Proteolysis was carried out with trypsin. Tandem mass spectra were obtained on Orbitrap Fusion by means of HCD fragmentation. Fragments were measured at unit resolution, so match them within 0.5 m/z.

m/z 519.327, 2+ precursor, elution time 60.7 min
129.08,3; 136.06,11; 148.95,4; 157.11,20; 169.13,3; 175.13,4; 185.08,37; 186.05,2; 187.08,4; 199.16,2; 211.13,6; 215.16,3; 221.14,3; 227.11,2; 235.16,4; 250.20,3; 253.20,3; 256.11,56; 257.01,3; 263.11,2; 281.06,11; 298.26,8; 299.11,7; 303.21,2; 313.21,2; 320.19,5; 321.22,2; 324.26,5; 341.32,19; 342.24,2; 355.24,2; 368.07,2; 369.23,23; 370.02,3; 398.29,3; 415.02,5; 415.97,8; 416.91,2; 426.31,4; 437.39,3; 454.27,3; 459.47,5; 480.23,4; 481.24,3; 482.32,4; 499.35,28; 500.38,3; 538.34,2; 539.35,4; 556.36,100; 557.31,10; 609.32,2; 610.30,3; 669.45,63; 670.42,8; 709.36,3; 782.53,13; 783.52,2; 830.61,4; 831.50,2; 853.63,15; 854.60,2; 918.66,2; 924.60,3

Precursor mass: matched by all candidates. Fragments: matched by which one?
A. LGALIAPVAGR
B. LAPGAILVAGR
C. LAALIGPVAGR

Selected: C, LAALIGPVAGR. Count the b and y ions that match: 9 for A, 5 for B and 14 for C.

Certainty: 0.99
Assigned peaks:
556.36: y6
669.45: y7
256.11: b3
185.08: b2
499.35: y5
369.23: b4
157.11: y1-H2O or a2
341.32: a4
853.63: y9
782.53: y8
557.31: y6 13C
670.42: y7 13C
175.13: y1
924.60: y10
500.38: y5 13C
250.20: y5 2+
215.16: y2-NH3
783.52: y8 13C
854.60: y9 13C
303.21: y3
538.34: y6-H2O